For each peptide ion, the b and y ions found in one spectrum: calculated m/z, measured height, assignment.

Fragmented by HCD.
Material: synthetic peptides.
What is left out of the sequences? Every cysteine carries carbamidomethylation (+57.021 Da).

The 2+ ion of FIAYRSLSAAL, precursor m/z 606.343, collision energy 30
132.102 = 330 "y1"; 203.139 = 330 "y2"; 261.160 = 330 "b2"
274.176 = 20 "y3"; 332.197 = 60 "b3"; 361.208 = 30 "y4"
469.758 = 40 "b8++"; 476.267 = 10 "y9++"; 505.277 = 30 "b9++"
540.795 = 10 "b10++"; 651.361 = 30 "b5"; 717.425 = 60 "y7"
738.393 = 30 "b6"; 851.477 = 100 "b7"; 880.489 = 160 "y8"
938.509 = 140 "b8"; 951.526 = 1000 "y9"; 1009.547 = 400 "b9"
1064.610 = 50 "y10"; 1080.584 = 280 "b10"

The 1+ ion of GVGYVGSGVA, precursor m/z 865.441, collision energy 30
157.097 = 120 "b2"; 189.123 = 40 "y2"; 214.119 = 240 "b3"
246.145 = 50 "y3"; 333.177 = 40 "y4"; 377.182 = 1000 "b4"
390.198 = 170 "y5"; 476.250 = 310 "b5"; 489.267 = 340 "y6"
533.272 = 100 "b6"; 620.304 = 170 "b7"; 652.330 = 40 "y7"
677.325 = 190 "b8"; 709.352 = 40 "y8"; 776.394 = 140 "b9"

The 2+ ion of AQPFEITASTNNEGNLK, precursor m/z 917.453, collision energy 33
147.113 = 206 "y1"; 200.103 = 323 "b2"; 260.197 = 59 "y2"
431.261 = 206 "y4"; 560.304 = 132 "y5"; 674.347 = 221 "y6"
788.390 = 132 "y7"; 817.905 = 103 "y15++"; 889.437 = 250 "y8"
976.469 = 559 "y9"; 1047.506 = 559 "y10"; 1148.554 = 1000 "y11"
1261.638 = 353 "y12"; 1390.681 = 279 "y13"; 1537.749 = 59 "y14"
1634.802 = 132 "y15"

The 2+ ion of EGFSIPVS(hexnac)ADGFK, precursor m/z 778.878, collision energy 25
187.071 = 80 "b2"; 334.140 = 110 "b3"; 351.203 = 40 "y3"
421.172 = 130 "b4"; 466.230 = 20 "y4"; 512.253 = 30 "y8++"
534.256 = 130 "b5"; 537.267 = 20 "y5"; 827.378 = 30 "y6"
926.447 = 10 "y7"; 1023.499 = 1000 "y8"; 1136.583 = 40 "y9"
1223.615 = 60 "y10"

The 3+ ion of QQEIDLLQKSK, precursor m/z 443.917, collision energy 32
147.113 = 291 "y1"; 234.145 = 419 "y2"; 257.124 = 35 "b2"
302.195 = 221 "y5++"; 358.737 = 302 "y6++"; 362.240 = 488 "y3"
386.167 = 81 "b3"; 416.250 = 360 "y7++"; 472.792 = 163 "y8++"
490.298 = 942 "y4"; 499.251 = 35 "b4"; 537.314 = 105 "y9++"
592.320 = 35 "b10++"; 603.382 = 1000 "y5"; 614.278 = 128 "b5"
716.466 = 279 "y6"; 727.362 = 35 "b6"; 831.493 = 430 "y7"
944.578 = 35 "y8"

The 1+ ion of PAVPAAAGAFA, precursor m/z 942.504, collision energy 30
169.097 = 400 "b2"; 268.166 = 480 "b3"; 365.218 = 120 "b4"
436.255 = 190 "b5"; 507.293 = 170 "b6"; 578.330 = 260 "b7"
635.351 = 140 "b8"; 675.346 = 1000 "y8"; 706.388 = 280 "b9"
853.457 = 120 "b10"

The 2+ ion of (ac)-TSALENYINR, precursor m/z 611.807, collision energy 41
175.119 = 490 "y1"; 231.098 = 80 "b2"; 289.162 = 280 "y2"
302.135 = 590 "b3"; 402.246 = 270 "y3"; 415.219 = 100 "b4"
544.261 = 20 "b5"; 565.309 = 270 "y4"; 679.352 = 780 "y5"
808.395 = 1000 "y6"; 921.479 = 560 "y7"; 992.516 = 130 "y8"
1079.548 = 60 "y9"

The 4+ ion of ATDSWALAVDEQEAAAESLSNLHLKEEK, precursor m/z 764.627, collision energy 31
147.113 = 140 "y1"; 173.092 = 190 "b2"; 276.155 = 220 "y2"
288.119 = 70 "b3"; 375.151 = 60 "b4"; 405.198 = 70 "y3"
533.293 = 150 "y4"; 549.301 = 120 "y9++"; 561.230 = 70 "b5"
605.843 = 60 "y10++"; 632.267 = 190 "b6"; 646.377 = 80 "y5"
649.359 = 420 "y11++"; 713.880 = 400 "y12++"; 745.352 = 220 "b7"
747.373 = 40 "y20+++"; 749.399 = 700 "y13++"; 783.436 = 270 "y6"
784.918 = 790 "y14++"; 816.389 = 230 "b8"; 820.436 = 1000 "y15++"
884.957 = 790 "y16++"; 915.457 = 150 "b9"; 948.987 = 240 "y17++"
1010.563 = 80 "y8"; 1013.508 = 220 "y18++"; 1071.021 = 590 "y19++"
1097.595 = 350 "y9"; 1120.556 = 250 "y20++"; 1156.074 = 60 "y21++"
1210.679 = 150 "y10"; 1248.135 = 50 "y23++"; 1297.711 = 180 "y11"
1426.754 = 80 "y12"; 1497.791 = 80 "y13"

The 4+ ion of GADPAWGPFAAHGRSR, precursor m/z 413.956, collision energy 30
129.066 = 300 "b2"; 175.119 = 60 "y1"; 244.093 = 100 "b3"
262.151 = 20 "y2"; 306.670 = 60 "y5++"; 333.514 = 220 "y9+++"
341.146 = 50 "b4"; 342.188 = 150 "y6++"; 352.521 = 30 "y10+++"
377.707 = 440 "y7++"; 451.241 = 630 "y8++"; 470.578 = 60 "y13+++"
475.274 = 30 "y4"; 499.768 = 560 "y9++"; 528.278 = 1000 "y10++"
612.332 = 50 "y5"; 621.318 = 780 "y11++"; 655.283 = 30 "b7"
656.837 = 360 "y12++"; 683.370 = 30 "y6"

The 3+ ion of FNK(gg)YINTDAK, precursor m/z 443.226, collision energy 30
147.113 = 200 "y1"; 218.150 = 580 "y2"; 252.632 = 40 "b3++"
262.119 = 210 "b2"; 331.179 = 20 "y6++"; 333.177 = 210 "y3"
434.225 = 320 "y4"; 504.257 = 190 "b3"; 533.780 = 60 "y8++"
548.267 = 1000 "y5"; 661.352 = 290 "y6"; 667.320 = 300 "b4"
780.404 = 30 "b5"; 824.415 = 170 "y7"

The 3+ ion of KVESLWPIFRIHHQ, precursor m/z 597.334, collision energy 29
147.076 = 480 "y1"; 228.171 = 120 "b2"; 284.135 = 520 "y2"
357.213 = 80 "b3"; 421.194 = 80 "y3"; 524.296 = 480 "y8++"
557.329 = 120 "b5"; 617.336 = 280 "y9++"; 628.861 = 40 "b10++"
673.878 = 80 "y10++"; 717.394 = 320 "y11++"; 743.409 = 160 "b6"
753.933 = 520 "b12++"; 781.915 = 1000 "y12++"; 822.462 = 320 "b13++"
831.449 = 640 "y13++"; 837.448 = 120 "y6"; 950.532 = 80 "y7"
1047.585 = 440 "y8"

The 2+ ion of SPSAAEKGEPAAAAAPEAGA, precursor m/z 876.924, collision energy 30
147.076 = 20 "y2"; 185.092 = 20 "b2"; 218.114 = 40 "y3"
272.124 = 10 "b3"; 343.161 = 20 "b4"; 347.156 = 20 "y4"
414.198 = 30 "b5"; 444.209 = 1000 "y5"; 513.249 = 20 "b11++"
515.246 = 180 "y6"; 543.241 = 50 "b6"; 548.767 = 80 "b12++"
584.286 = 230 "b13++"; 586.283 = 20 "y7"; 605.807 = 20 "y14++"
619.804 = 210 "b14++"; 655.323 = 90 "b15++"; 657.320 = 20 "y8"
671.336 = 30 "b7"; 728.357 = 30 "y9"; 768.370 = 20 "b17++"
857.400 = 150 "b9"; 896.447 = 70 "y11"; 1025.490 = 30 "y12"
1096.527 = 50 "b12"; 1167.564 = 60 "b13"; 1210.606 = 10 "y14"
1238.601 = 100 "b14"; 1309.638 = 380 "b15"

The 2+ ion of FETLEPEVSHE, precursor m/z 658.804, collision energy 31
148.060 = 120 "y1"; 277.118 = 580 "b2"; 285.119 = 180 "y2"
349.161 = 60 "y6++"; 372.151 = 260 "y3"; 378.166 = 290 "b3"
471.220 = 130 "y4"; 491.250 = 40 "b4"; 600.262 = 30 "y5"
620.293 = 30 "b5"; 697.315 = 1000 "y6"; 826.358 = 180 "y7"
939.442 = 120 "y8"; 1040.490 = 270 "y9"; 1169.532 = 20 "y10"